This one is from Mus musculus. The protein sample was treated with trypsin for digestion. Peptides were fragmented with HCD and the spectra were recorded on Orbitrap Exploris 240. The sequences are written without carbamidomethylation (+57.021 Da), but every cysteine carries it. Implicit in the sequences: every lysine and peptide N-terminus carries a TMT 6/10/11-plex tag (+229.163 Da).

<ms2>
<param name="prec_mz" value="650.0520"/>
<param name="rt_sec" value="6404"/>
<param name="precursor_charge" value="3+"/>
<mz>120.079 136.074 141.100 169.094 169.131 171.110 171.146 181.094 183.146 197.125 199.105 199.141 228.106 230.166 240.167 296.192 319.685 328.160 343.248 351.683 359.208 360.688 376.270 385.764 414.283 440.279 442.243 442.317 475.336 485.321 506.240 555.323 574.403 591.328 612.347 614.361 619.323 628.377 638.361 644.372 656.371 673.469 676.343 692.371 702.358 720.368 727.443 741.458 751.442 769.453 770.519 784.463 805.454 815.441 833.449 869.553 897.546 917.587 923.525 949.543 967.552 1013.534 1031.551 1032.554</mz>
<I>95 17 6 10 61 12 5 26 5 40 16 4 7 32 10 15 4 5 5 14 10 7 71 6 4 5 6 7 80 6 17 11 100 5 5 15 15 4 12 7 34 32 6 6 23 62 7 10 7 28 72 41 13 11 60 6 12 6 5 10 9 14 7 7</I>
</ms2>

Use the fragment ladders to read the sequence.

The 3+ precursor at m/z 650.0520 corresponds to a neutral mass of 1947.134 Da.

y ions in order from the C-terminus, measured from water plus a proton (19.018):
y1 376.270: +357.252 = K(+229.16)
y2 475.336: +99.066 = V
y3 574.403: +99.067 = V
y4 673.469: +99.066 = V
y5 770.519: +97.050 = P
y6 917.587: +147.068 = F
Whole peptide (MH+) minus the last y ion: 1030.55 = a stretch of undetermined residues

b ladder as read from the N-terminus, with a proton (1.007) as the base:
b1 359.208: +358.201 = E with the terminal +229.16
b2 506.240: +147.032 = M(+15.99)
b3 619.323: +113.083 = L/I
b4 720.368: +101.045 = T
b5 833.449: +113.081 = L/I
b7 1031.551: +198.102 = a gap (could be P + T, in either order)

Together the steps give EM(ox)LTL[198.102 Da]FPVVVK, with each open stretch written as its mass. Read L as L or I.

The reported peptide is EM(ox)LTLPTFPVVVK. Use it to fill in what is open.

PT accounts for the 198.102 gap (calc. 198.100).
The peptide's calculated mass is 1947.152 Da.

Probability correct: 99%
Assigned peaks: [(120.079, "F immonium"), (169.131, "internal PV-CO"), (171.110, "internal PT-CO"), (171.146, "internal VV-CO"), (181.094, "internal PT-H2O"), (197.125, "internal PV"), (199.105, "internal PT"), (199.141, "internal VV"), (230.166, "tag ion"), (296.192, "internal PVV"), (359.208, "b1"), (376.270, "y1"), (385.764, "y5²⁺"), (442.243, "b2-CH4SO"), (475.336, "y2"), (506.240, "b2"), (555.323, "b3-CH4SO"), (574.403, "y3"), (591.328, "a3"), (619.323, "b3"), (644.372, "p-NH3³⁺"), (656.371, "b4-CH4SO"), (673.469, "y4"), (692.371, "a4"), (702.358, "b4-H2O"), (720.368, "b4"), (769.453, "b5-CH4SO"), (770.519, "y5"), (805.454, "a5"), (815.441, "b5-H2O"), (833.449, "b5"), (917.587, "y6"), (967.552, "b7-CH4SO"), (1013.534, "b7-H2O"), (1031.551, "b7"), (1032.554, "b7 iso1")]